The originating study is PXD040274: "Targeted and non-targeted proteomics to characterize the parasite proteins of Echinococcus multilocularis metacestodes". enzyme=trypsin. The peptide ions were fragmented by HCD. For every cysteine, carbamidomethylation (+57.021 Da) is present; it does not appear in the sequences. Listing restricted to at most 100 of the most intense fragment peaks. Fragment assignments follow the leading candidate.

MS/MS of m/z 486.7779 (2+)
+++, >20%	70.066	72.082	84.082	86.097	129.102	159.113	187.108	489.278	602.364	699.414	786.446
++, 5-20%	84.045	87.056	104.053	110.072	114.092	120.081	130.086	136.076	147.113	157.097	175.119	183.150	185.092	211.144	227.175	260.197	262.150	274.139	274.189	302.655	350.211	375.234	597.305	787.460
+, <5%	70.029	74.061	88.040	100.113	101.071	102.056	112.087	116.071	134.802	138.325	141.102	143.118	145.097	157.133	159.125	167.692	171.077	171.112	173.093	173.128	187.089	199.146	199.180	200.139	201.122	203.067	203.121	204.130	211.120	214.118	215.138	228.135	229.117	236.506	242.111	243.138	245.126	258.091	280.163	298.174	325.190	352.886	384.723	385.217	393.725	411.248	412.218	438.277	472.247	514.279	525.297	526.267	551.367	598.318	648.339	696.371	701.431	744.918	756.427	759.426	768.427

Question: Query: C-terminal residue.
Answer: R (arginine).

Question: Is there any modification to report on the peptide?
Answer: No, there is none to report.

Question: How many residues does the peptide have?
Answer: Length: 9 residues.

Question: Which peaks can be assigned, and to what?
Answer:
y1 +R: 175.119
y2 +S: 262.150
y3 +I: 375.234
y4 +N: 489.278
y5 +L: 602.364
y6 +P: 699.414
y6^2: 350.211
y7 +S: 786.446
y7^2: 393.725
b2 +SV: 187.108
b3 +S: 274.139
b6 +PLN: 598.318
y2-17: 245.126
y4-17: 472.247
y7-18^2: 384.723
y7-17^2: 385.217
a2: 159.113
SP-28 internal: 157.097
IS-28 internal: 173.128
PL-28 internal: 183.150
SP internal: 185.092
LN-28 internal: 200.139
IS internal: 201.122
PL internal: 211.144
LN internal: 228.135
SPL-18 internal: 280.163
SPL internal: 298.174
SPLN internal: 412.218
Imm-P: 70.066
Imm-V: 72.082
Imm-L/I: 86.097
Imm-N: 87.056
Imm-R-17: 112.087

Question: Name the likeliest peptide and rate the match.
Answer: SVSPLNISR - confident, 99%